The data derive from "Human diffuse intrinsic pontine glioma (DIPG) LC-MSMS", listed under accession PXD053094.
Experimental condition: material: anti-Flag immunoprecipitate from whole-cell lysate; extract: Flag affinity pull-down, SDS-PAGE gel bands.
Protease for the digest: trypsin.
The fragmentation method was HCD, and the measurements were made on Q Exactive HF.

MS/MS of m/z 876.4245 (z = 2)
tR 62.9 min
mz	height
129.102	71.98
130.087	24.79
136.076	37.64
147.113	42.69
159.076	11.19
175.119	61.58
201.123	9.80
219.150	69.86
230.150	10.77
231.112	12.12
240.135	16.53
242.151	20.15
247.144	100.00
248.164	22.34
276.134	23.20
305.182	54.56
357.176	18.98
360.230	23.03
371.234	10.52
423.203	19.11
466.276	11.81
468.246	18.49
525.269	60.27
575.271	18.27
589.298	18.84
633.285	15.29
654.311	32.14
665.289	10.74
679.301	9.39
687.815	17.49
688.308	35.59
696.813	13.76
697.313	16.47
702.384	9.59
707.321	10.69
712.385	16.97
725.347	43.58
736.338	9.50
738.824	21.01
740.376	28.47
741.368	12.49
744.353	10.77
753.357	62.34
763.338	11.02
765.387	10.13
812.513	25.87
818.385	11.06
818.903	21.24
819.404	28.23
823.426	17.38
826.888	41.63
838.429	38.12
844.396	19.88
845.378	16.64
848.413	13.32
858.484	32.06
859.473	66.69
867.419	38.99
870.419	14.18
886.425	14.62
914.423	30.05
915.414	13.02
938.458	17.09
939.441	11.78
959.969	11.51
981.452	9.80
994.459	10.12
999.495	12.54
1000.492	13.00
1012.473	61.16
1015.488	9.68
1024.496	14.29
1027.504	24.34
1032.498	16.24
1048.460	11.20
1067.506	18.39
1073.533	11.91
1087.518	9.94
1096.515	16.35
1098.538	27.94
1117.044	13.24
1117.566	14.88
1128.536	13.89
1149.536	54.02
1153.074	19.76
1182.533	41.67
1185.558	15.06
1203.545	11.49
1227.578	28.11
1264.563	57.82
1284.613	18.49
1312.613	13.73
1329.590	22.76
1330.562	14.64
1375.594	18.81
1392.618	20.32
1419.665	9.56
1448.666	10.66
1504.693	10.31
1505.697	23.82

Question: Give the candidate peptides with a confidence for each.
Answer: VFLQDHC[Propionamide]LAEGYGTK, confident, 99%

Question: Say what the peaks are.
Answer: {"129.102": "y1-H2O", "130.087": "y1-NH3", "136.076": "imm(Y)", "147.113": "y1", "159.076": "int(GT)", "219.150": "a2", "230.150": "y2-H2O", "242.151": "int(LQ)", "247.144": "b2", "248.164": "y2", "305.182": "y3", "357.176": "int(LQD)", "360.230": "b3", "468.246": "y4", "525.269": "y5", "575.271": "y10++", "654.311": "y6", "687.815": "y12-H2O++", "688.308": "y12-NH3++", "696.813": "y12++", "697.313": "y12++ iso1", "725.347": "y7", "740.376": "b6", "744.353": "y13-H2O++", "753.357": "y13++", "818.385": "y14-NH3++", "826.888": "y14++", "838.429": "y8", "867.419": "prec-H2O++", "886.425": "a7", "914.423": "b7", "994.459": "y9-H2O", "1012.473": "y9", "1027.504": "b8", "1098.538": "b9", "1149.536": "y10", "1227.578": "b10", "1264.563": "y11", "1284.613": "b11", "1375.594": "y12-NH3", "1392.618": "y12", "1504.693": "b13", "1505.697": "y13"}

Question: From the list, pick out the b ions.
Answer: b2, b3, b6, b7, b8, b9, b10, b11 and b13.

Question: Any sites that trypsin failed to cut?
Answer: No, none.

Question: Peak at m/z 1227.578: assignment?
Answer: Identity of m/z 1227.578: b10 - the first 10 residues (VFLQDHCLAE), charge 1+.

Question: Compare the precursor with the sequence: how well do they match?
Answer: Taking 876.4247 as the calculated m/z, the error equals -0.2 ppm.